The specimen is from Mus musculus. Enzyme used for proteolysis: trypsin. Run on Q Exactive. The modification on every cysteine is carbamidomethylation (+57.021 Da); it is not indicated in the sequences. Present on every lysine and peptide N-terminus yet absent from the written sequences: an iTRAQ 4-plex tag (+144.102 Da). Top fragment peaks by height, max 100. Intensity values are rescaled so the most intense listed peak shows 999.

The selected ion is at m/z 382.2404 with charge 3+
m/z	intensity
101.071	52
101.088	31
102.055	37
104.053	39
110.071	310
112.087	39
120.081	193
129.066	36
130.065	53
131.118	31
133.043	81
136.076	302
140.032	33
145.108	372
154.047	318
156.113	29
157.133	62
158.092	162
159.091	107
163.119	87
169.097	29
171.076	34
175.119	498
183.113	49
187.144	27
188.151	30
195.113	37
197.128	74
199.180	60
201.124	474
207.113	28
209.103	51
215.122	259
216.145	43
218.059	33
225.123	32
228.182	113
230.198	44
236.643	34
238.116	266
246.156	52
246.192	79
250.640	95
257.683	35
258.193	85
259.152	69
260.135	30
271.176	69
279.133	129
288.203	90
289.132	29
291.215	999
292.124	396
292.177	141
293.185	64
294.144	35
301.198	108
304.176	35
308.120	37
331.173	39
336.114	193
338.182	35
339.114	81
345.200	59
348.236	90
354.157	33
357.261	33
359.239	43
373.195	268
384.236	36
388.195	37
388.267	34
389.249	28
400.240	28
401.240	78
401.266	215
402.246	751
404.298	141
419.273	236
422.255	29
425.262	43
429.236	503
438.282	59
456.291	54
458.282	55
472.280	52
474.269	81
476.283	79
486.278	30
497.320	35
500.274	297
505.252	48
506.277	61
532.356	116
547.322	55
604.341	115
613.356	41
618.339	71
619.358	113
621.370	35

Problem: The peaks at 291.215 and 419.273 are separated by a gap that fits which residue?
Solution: The gap comes to 128.058. The residue that fits is glutamine (Q), residue mass 128.059.

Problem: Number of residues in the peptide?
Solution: 7 residues in total.

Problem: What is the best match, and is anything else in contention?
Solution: FHALIQK
Certainty: 98%
Next best: n/a

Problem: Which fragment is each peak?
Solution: y1+ = 291.215, y2+ = 419.273, y3+ = 532.356, b1+ = 292.177, b2+ = 429.236, b2++ = 215.122, b3+ = 500.274, b3++ = 250.640, b4+ = 613.356, y2-NH3+ = 402.246, a2+ = 401.240, a3+ = 472.280, imm Q = 101.071, imm H = 110.071, imm F = 120.081, intact tag = 145.108

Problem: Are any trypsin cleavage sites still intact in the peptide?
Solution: It has none.

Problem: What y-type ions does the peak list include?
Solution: y1, y2 and y3.

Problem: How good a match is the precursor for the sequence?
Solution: The calculated m/z comes out at 382.2409, for an error of -1.2 ppm.

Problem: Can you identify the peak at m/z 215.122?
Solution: The signal at m/z 215.122 corresponds to b2++, namely the first 2 residues (FH), charge 2+.